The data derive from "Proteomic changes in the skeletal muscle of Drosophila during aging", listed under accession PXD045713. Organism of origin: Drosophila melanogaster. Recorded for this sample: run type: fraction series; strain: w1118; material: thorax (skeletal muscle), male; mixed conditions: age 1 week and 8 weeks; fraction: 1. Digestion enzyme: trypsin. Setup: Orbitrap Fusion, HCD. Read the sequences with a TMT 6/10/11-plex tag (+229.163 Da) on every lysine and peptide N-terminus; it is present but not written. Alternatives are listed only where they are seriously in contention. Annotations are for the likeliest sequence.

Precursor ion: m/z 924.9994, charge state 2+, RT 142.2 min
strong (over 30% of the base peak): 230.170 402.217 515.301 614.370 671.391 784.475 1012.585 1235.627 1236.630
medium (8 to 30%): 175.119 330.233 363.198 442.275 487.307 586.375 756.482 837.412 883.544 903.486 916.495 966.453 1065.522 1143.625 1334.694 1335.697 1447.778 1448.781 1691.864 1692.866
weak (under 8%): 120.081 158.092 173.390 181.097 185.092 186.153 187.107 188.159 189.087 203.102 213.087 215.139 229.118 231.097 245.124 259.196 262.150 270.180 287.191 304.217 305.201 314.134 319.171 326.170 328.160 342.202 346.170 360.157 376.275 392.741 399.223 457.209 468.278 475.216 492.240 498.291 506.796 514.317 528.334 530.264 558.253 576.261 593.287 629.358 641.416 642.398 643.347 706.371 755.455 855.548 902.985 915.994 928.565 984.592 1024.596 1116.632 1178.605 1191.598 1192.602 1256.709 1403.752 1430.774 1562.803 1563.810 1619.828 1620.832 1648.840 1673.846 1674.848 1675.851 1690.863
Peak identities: y1 +R at 175.119 | y2 +S at 262.150 | y3 +T at 363.198 | y4 +E at 492.240 | y5 +T at 593.287 | y6 +I at 706.371 | y7 +M at 837.412 | y8 +E at 966.453 | y9 +V at 1065.522 | y10 +I at 1178.605 | y11 +G at 1235.627 | y12 +V at 1334.694 | y13 +L at 1447.778 | y14 +D at 1562.803 | b1 +G at 287.191 | b2 +D at 402.217 | b3 +L at 515.301 | b4 +V at 614.370 | b5 +G at 671.391 | b6 +I at 784.475 | b7 +V at 883.544 | b8 +E at 1012.585 | b9 +M at 1143.625 | b10 +I at 1256.709 | y1-NH3 at 158.092 | y2-NH3 at 245.124 | y3-NH3 at 346.170 | y4-NH3 at 475.216 | y5-NH3 at 576.261 | a1 at 259.196 | a3 at 487.307 | a4 at 586.375 | a6 at 756.482 | a7 at 855.548 | a8 at 984.592 | precursor-H2O²⁺ at 915.994 | internal TS at 189.087 | internal TE-CO at 203.102 | internal TE-H2O at 213.087 | internal IT at 215.139 | internal DL at 229.118 | internal TE at 231.097 | internal LVG at 270.180 | internal IVE at 342.202 | internal VEM at 360.157 | internal GIVE at 399.223 | cleaved tag at 230.170 | precursor-H2O²⁺+i at 916.495 | y11+i at 1236.630 | y12+i at 1335.697 | y13+i at 1448.781
Best hit: GDLVGIVEMITETSR
Posterior probability: 99%
Elemental formula: C76[13C]4H138N19[15N]O27S
Mass error: -1.2 ppm
Matched intensity: 79%
Bond coverage: 14 of 14
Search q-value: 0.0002
From protein: Neuropathy target esterase sws (sws, Q9U969)
Species: Drosophila melanogaster
Measured neutral mass: 1847.984 Da